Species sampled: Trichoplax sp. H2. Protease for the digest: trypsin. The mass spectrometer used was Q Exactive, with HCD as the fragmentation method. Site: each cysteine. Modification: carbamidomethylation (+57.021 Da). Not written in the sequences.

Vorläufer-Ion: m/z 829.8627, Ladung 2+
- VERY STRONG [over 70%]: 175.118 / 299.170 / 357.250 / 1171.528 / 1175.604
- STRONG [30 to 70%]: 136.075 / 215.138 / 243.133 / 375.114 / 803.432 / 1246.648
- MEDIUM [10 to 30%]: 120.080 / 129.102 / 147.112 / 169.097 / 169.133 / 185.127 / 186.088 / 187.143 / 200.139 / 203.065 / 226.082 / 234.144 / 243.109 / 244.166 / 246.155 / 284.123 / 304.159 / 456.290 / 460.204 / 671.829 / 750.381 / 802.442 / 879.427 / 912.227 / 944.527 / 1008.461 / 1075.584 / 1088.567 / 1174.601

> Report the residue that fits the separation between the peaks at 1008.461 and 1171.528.
The gap amounts to 163.067; the matching residue is tyrosine (Y) at residue mass 163.063.

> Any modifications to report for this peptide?
No reportable modification.

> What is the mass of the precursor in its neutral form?
1657.711 Da, i.e. (m/z − 1.00728) × 2.

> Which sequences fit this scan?
1. SDDGIYEEGFIEER [99%]

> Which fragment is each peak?
120.080 = immonium F | 136.075 = immonium Y | 175.118 = y1 | 203.065 = b2 | 304.159 = y2 | 375.114 = b4 | 750.381 = y6 | 879.427 = y7 | 1008.461 = y8 | 1171.528 = y9
Likely also present: IANLASGLDTGSTPIAR, 2+, precursor 828.95. Ions: 185.127 = b2 | 246.155 = y2 | 299.170 = b3 | 456.290 = y4 | 802.442 = y8 | 1174.601 = y12